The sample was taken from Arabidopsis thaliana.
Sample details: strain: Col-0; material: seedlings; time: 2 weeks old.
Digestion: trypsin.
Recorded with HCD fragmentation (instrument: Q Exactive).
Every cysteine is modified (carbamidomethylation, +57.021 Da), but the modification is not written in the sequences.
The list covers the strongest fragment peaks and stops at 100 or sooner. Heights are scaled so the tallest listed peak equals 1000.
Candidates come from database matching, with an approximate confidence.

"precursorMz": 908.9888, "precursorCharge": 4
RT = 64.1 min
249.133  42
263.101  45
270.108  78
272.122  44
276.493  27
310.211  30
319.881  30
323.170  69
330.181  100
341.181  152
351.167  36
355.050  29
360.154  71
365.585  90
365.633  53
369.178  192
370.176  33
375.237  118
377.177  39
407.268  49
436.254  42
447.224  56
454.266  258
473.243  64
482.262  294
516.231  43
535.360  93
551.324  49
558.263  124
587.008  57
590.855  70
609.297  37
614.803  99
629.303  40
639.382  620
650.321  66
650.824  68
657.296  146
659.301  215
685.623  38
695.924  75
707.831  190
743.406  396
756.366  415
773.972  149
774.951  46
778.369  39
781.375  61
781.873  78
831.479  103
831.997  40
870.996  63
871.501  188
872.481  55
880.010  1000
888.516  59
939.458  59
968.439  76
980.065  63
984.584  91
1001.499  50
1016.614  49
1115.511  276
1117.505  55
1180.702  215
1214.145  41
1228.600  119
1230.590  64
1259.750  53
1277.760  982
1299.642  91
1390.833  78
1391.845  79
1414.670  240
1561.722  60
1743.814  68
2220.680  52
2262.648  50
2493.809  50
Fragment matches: 375.24 (y3 +ISR), 743.41 (y7), 871.50 (y8 +K), 436.25 (y8²⁺), 984.58 (y9 +L), 1180.70 (y11 +PV), 590.86 (y11²⁺), 1277.76 (y12 +P), 639.38 (y12²⁺), 1390.83 (y13 +L), 695.92 (y13²⁺), 773.97 (y15²⁺ +GV), 831.48 (y16²⁺ +N(+0.98)), 880.01 (y17²⁺ +P), 587.01 (y17³⁺), 980.07 (y19²⁺ +SI), 657.30 (b6), 756.37 (b7 +V), 968.44 (b9 +PD), 1115.51 (b10 +F), 558.26 (b10²⁺), 1228.60 (b11 +I), 614.80 (b11²⁺), 1299.64 (b12 +A), 650.32 (b12²⁺), 1414.67 (b13 +D), 707.83 (b13²⁺), 1561.72 (b14 +F), 781.38 (b14²⁺), 1259.75 (y12-H2O), 871.00 (y17-H2O²⁺), 629.30 (a6), 263.10 (int. DF), 270.11 (int. PN(+0.98)G), 272.12 (int. N(+0.98)GV), 310.21 (int. IVP), 360.15 (int. PDF), 369.18 (int. PN(+0.98)GV), 407.27 (int. VLPP), 447.22 (int. DFIA), 482.26 (int. PN(+0.98)GVL), 535.36 (int. PPVLK), 659.30 (int. PDFIAD), 650.82 (b12²⁺ 13C), 781.87 (b14²⁺ 13C), 1391.85 (y13 13C)
Leading candidate: FSDGHIVPDFIADFISIPN(+0.98)GVLPPVLKPGVDISR - 98%
PTMs: deamidation on N19
Error: -0.8 ppm
Bond coverage: 19 of 33
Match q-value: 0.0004
Observed mass: 3631.926 Da
Order taken from the database: F1-I6, P8-D9, S16-I17, G20-V21, P24-V25, P28-D31, I32-R34